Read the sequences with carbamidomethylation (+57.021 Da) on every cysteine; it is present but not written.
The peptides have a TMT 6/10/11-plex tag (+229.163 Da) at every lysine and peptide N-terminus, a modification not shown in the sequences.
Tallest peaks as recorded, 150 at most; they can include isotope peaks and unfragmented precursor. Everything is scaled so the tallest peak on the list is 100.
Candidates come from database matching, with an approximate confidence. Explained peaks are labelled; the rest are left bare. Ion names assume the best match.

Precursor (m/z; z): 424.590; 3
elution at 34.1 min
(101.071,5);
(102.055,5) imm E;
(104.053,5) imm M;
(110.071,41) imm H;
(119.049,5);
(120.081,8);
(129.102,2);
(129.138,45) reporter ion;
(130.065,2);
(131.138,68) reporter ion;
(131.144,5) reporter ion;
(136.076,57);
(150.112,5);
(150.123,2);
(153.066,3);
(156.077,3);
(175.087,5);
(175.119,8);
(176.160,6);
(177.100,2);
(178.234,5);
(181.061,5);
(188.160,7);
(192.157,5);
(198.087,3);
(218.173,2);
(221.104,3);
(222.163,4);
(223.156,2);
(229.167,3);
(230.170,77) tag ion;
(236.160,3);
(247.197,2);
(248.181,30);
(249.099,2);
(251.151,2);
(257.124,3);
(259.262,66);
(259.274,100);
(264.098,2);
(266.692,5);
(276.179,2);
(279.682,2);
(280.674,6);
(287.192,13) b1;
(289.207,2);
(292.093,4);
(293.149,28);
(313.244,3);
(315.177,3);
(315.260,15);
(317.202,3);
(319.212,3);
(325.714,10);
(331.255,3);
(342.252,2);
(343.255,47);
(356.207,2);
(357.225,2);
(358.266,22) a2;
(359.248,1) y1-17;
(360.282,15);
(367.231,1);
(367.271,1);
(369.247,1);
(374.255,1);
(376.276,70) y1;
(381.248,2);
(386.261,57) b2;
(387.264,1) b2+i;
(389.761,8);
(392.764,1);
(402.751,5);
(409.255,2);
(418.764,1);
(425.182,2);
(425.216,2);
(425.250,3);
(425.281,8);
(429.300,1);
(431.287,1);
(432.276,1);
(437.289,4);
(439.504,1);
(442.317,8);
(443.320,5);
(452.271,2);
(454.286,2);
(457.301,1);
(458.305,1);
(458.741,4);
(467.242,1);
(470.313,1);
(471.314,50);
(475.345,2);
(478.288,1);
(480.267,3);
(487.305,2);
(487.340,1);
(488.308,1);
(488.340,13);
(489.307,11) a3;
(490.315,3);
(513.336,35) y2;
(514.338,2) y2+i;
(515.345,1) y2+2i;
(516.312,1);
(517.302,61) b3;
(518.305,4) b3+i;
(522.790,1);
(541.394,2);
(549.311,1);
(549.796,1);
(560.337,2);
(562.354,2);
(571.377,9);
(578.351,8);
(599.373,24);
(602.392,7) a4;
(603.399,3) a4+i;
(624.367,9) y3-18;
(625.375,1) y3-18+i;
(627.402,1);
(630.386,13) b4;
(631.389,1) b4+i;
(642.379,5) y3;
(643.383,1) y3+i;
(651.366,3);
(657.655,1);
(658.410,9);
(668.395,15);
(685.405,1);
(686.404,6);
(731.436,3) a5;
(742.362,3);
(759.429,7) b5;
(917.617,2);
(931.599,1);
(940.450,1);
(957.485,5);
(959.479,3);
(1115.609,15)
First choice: GVMIEHK
Confidence in the match: 99%
Modifications: only the fixed ones
Explained intensity: 42%
Backbone bonds with an ion: 6 of 6
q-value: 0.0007
Protein: Surfactin synthase subunit 2 (srfAB, Q04747)

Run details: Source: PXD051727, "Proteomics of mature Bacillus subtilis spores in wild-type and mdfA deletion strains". Species: Bacillus subtilis PY79. Recorded for this sample: strain: PY79; material: mature spores; extract: high pH reversed-phase peptide fraction; fraction: 5. Enzymatic digestion was performed using trypsin. The peptides were measured on Orbitrap Fusion.